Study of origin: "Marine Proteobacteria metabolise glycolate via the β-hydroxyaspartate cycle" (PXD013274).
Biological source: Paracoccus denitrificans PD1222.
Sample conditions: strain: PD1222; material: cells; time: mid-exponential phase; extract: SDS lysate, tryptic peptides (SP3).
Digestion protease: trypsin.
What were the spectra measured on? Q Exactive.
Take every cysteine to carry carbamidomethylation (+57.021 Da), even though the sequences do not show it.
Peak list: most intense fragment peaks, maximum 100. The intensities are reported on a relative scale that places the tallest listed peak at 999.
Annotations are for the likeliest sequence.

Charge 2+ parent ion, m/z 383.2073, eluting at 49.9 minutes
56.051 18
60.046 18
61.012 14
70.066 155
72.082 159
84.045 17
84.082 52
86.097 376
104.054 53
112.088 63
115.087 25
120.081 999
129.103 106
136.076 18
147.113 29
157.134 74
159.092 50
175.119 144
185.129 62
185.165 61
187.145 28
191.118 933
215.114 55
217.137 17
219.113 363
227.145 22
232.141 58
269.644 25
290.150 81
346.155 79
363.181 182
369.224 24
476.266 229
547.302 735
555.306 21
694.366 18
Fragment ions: 175.12: y1; 232.14: y2; 363.18: y3; 476.27: y4; 547.30: y5; 694.37: y6; 219.11: b2; 290.15: b3; 215.11: y2-NH3; 346.16: y3-NH3; 191.12: a2; 157.13: int AL-CO; 185.13: int AL; 86.10: immonium L/I; 104.05: immonium M; 112.09: immonium R-NH3; 120.08: immonium F
Likeliest peptide: AFALMGR
Estimated confidence: confident
Could also be: none close
Modifications: none
Chemical formula: C34H56N10O8S
Theoretical neutral mass: 764.4003 Da
Precursor mass error: -0.4 ppm
Share of listed intensity explained: 84%
Bond coverage: 6 of 6
Protein match: Imidazole glycerol phosphate synthase subunit HisH (hisH, A1B385)
Residues: 19-25
Taxon: Paracoccus denitrificans
Order not shown by the fragments: none